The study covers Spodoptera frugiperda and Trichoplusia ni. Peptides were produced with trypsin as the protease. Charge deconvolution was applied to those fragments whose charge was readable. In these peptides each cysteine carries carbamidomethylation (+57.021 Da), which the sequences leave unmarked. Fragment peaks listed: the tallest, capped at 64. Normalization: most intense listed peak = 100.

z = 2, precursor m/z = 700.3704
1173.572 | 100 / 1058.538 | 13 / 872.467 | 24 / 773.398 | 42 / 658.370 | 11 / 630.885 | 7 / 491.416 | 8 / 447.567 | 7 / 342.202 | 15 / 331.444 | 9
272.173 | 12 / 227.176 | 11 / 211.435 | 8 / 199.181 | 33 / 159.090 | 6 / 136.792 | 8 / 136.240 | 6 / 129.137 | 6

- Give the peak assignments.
  y2 +PR 272.17, y5 +TVW 658.37, y6 +D 773.40, y7 +V 872.47, y8 +W 1058.54, y9 +D 1173.57, b2 +LI 227.18, b3 +D 342.20, a2 199.18, imm. W 159.09

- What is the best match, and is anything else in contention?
  LIDWVDTVWPR
Probability: 99%

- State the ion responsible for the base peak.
  The ion observed at m/z 1173.572 is y9. It represents the last 9 residues (DWVDTVWPR), charge 1+.